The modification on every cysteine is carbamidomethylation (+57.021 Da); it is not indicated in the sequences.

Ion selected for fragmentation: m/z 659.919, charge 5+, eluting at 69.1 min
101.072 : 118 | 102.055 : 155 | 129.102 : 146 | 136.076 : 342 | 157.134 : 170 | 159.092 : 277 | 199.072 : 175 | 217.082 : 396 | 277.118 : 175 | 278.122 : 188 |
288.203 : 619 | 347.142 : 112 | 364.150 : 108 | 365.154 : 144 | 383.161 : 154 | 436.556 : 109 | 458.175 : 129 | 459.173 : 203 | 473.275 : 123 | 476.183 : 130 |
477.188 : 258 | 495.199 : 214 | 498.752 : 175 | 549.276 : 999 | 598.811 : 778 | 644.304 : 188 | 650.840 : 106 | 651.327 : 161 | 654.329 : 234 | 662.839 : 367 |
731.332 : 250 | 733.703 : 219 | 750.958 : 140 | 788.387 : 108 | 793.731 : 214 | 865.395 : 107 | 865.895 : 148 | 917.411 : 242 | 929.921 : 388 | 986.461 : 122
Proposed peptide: SRAEAESWYQTKYEELQVTAGRHGDDLR (highly likely)
Modified residues: none
Formula: C141H215N43O49
Monoisotopic mass: 3294.5654 Da
Bond coverage: 10 of 27
Measured neutral mass: 3294.559 Da
Peak assignments: 288.203 (y2 +LR); 498.752 (y9++); 549.276 (y10++ +T); 598.811 (y11++ +V); 662.839 (y12++ +Q); 793.731 (y20+++); 644.304 (b6); 731.332 (b7 +S); 917.411 (b8 +W); 865.395 (b14++); 929.921 (b15++ +E); 986.461 (b16++ +L); 654.329 (y12-NH3++); 199.072 (ES-H2O internal); 217.082 (ES internal); 101.072 (immonium Q); 102.055 (immonium E); 136.076 (immonium Y); 159.092 (immonium W); 865.895 (b14++ M+1)

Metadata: The analysed material came from Homo sapiens. Recorded for this sample: material: cultured breast cancer cells. Cleavage enzyme: trypsin. Fragmentation was carried out by HCD.